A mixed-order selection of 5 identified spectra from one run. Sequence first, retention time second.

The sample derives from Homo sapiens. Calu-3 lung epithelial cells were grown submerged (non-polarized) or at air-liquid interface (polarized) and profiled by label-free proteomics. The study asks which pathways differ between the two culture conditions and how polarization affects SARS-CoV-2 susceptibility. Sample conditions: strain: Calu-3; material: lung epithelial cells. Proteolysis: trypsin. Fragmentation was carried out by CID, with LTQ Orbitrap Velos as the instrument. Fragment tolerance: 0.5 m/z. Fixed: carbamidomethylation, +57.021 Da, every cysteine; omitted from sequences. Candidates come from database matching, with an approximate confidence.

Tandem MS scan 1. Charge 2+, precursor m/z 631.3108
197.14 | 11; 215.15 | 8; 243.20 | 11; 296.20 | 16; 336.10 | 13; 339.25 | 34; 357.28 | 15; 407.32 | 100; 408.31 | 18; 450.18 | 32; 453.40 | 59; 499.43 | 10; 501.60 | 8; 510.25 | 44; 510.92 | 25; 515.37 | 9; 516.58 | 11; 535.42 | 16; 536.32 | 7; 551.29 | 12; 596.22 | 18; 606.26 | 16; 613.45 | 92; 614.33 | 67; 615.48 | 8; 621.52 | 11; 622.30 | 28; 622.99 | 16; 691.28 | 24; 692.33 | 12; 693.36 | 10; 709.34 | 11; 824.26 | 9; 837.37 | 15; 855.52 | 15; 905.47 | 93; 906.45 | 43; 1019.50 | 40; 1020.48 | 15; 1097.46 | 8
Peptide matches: {"EINPDSAQPYK": "99%"}
Fragment ions: 215.15 = a2, 243.20 = b2, 339.25 = b3-H2O, 357.28 = b3, 407.32 = y3, 408.31 = y3+i, 453.40 = y8^2, 510.25 = y9^2, 535.42 = y4, 536.32 = y4+i, 551.29 = b5-H2O, 606.26 = y5, 622.30 = precursor-H2O^2, 709.34 = b7-H2O, 837.37 = b8-H2O, 855.52 = b8, 905.47 = y8, 906.45 = y8+i, 1019.50 = y9, 1020.48 = y9+i, 1097.46 = b10-H2O
Recorded at 28.8 min

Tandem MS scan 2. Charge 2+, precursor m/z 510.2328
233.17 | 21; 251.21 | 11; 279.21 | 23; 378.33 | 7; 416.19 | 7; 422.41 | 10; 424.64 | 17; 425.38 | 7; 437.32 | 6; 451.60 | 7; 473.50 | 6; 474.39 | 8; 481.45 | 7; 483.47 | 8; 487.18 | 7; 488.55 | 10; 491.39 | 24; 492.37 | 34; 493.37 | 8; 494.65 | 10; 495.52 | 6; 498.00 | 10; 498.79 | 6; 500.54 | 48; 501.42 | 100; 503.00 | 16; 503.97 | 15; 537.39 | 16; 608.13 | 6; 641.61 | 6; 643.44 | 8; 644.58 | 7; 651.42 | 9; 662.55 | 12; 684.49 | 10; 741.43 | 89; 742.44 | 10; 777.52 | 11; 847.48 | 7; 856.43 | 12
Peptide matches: {"YDGFDGFAK": "99%"}
Fragment ions: 251.21 = a2, 279.21 = b2, 422.41 = y4, 501.42 = precursor-H2O^2, 537.39 = y5, 684.49 = y6, 741.43 = y7, 742.44 = y7+i, 856.43 = y8
Recorded at 44.5 min

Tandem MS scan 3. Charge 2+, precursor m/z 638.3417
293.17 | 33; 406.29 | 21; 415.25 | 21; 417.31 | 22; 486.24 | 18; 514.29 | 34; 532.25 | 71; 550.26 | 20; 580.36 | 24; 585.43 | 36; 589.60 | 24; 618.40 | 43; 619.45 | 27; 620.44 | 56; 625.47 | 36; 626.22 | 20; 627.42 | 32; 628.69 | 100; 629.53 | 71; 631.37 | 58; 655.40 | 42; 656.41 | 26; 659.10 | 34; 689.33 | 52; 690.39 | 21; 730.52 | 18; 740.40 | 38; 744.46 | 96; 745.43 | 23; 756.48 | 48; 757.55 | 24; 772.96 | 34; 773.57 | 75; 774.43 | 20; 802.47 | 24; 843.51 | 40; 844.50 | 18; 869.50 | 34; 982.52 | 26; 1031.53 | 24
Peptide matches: {"EVGFVLVDNQR": "99%"}
Fragment ions: 415.25 = b4-H2O, 417.31 = y3, 514.29 = b5-H2O or y4-H2O, 532.25 = y4, 627.42 = b6-H2O, 631.37 = y5, 744.46 = y6, 745.43 = y6+i, 843.51 = y7, 844.50 = y7+i
Recorded at 48.9 min

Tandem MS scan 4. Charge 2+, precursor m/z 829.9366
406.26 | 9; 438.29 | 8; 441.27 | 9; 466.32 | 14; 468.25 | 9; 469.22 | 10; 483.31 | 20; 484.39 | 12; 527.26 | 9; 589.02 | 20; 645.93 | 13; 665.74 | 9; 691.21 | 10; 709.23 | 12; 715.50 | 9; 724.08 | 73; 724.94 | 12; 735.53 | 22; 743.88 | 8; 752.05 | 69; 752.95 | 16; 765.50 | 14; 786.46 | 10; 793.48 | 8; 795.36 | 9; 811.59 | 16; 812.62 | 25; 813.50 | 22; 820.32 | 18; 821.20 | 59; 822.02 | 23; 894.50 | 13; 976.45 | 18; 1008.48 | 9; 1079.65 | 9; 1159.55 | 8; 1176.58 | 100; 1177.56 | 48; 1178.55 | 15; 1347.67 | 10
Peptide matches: {"IVVGNPANTNCLTASK": "99%"}
Fragment ions: 406.26 = y4, 466.32 = b5-NH3, 483.31 = b5, 589.02 = y11^2, 645.93 = y12^2, 724.08 = y14^2, 765.50 = b8, 793.48 = y7, 821.20 = precursor-H2O^2, 894.50 = y8, 1008.48 = y9, 1079.65 = y10, 1159.55 = y11-NH3, 1176.58 = y11, 1177.56 = y11+i, 1347.67 = y13
Recorded at 38.5 min

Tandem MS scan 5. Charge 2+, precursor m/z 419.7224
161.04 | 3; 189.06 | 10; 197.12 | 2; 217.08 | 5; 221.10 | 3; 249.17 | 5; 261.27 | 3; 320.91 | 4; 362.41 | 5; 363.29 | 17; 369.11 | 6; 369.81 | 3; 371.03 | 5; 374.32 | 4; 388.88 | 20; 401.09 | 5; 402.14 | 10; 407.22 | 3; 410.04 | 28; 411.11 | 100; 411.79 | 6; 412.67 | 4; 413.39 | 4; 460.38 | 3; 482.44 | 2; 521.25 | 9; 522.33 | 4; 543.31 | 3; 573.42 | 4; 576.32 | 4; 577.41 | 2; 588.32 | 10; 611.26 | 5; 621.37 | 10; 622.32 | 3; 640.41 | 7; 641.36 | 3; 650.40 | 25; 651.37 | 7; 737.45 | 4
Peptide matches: {"TSEFLNK": "98%"}
Fragment ions: 161.04 = a2, 189.06 = b2, 374.32 = y3, 411.11 = precursor-H2O^2, 521.25 = y4, 522.33 = y4+i, 650.40 = y5, 651.37 = y5+i, 737.45 = y6
Recorded at 23.7 min